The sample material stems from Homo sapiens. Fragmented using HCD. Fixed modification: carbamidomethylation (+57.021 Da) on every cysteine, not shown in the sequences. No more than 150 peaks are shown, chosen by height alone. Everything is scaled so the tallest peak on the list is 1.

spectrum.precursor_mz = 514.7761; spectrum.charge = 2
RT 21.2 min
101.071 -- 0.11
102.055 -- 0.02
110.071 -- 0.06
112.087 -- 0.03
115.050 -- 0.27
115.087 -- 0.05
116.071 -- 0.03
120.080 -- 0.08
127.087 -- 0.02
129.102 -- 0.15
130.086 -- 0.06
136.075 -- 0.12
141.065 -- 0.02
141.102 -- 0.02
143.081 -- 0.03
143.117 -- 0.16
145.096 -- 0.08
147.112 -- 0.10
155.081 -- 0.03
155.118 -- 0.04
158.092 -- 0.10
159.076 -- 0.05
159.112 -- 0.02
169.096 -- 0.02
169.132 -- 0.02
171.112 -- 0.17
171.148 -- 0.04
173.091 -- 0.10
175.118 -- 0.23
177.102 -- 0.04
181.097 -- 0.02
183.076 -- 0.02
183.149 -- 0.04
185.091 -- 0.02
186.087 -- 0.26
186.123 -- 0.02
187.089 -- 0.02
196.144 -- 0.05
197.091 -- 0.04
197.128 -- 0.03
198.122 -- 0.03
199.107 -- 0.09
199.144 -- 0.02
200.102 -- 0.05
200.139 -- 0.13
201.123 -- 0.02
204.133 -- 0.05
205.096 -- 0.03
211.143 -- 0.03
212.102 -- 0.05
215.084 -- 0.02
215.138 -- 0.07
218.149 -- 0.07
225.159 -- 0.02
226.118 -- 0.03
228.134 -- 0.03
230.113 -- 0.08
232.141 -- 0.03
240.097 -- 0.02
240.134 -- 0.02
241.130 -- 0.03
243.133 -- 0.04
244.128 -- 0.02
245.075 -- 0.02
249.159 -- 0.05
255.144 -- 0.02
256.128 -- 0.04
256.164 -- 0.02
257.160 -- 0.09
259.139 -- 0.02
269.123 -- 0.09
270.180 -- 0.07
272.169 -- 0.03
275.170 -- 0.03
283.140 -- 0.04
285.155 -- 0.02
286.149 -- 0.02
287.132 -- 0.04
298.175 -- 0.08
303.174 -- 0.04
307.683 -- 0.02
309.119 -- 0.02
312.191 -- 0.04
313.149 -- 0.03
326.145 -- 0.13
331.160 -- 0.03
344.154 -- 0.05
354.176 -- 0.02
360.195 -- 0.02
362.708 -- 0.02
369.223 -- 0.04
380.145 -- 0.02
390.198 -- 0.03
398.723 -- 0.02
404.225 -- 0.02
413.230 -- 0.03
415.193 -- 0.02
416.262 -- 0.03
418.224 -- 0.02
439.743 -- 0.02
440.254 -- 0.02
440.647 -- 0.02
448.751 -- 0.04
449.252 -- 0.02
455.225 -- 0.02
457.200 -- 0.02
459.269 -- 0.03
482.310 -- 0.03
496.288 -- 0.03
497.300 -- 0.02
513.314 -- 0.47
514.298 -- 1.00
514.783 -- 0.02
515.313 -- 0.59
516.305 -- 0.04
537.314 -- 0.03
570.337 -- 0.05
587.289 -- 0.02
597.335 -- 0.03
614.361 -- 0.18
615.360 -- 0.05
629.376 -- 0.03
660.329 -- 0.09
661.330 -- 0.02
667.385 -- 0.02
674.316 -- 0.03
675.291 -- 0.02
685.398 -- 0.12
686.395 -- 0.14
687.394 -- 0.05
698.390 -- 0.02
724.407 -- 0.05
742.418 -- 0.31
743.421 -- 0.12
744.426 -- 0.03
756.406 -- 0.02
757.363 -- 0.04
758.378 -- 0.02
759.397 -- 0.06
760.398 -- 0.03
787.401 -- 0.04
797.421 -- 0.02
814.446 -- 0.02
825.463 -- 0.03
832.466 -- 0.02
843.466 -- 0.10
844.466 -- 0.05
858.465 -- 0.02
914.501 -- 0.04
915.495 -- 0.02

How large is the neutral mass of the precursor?
The calculation (m/z − 1.00728) × 2 returns 1027.538 Da.

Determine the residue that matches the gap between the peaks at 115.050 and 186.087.
Between the peaks lies a gap of 71.037, matching alanine (A), for which the residue mass is 71.037.

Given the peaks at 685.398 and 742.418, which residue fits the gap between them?
Measured gap 57.020 versus residue mass 57.021: a match to glycine (G).

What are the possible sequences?
[+43.0058]-AATGATPIAGR (high)

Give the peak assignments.
imm R-NH3 112.087, b1 115.050, a2 158.092, y1 175.118, b2 186.087, b2 13C 187.089, ATG-H2O internal 212.102, ATG internal 230.113, y2 232.141, y5++ 257.160, a3 259.139, b3-H2O 269.123, y3-NH3 286.149, b3 287.132, y3 303.174, y6++ 307.683, TPI internal 312.191, b4-H2O 326.145, TGAT internal 331.160, b4 344.154, y8-H2O++ 362.708, y9-H2O++ 413.230, b5 415.193, y4 416.262, y10-H2O++ 448.751, y10-H2O++ 13C 449.252, y5-NH3 496.288, y6-NH3 597.335, y6 614.361, y6 13C 615.360, y7-H2O 667.385, y7 685.398, y8-H2O 724.407, y8 742.418, y8 13C 743.421, y8 13C2 744.426, b9 797.421, y9-H2O 825.463, y9 843.466, y9 13C 844.466, y10 914.501

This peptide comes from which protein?
Small ribosomal subunit protein uS2B (RPSA2, A0A8I5KQE6), residues 92 to 102 (other genes whose proteins hold it: 1).

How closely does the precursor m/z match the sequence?
From the calculated m/z, 514.7778, an error of -3.3 ppm follows.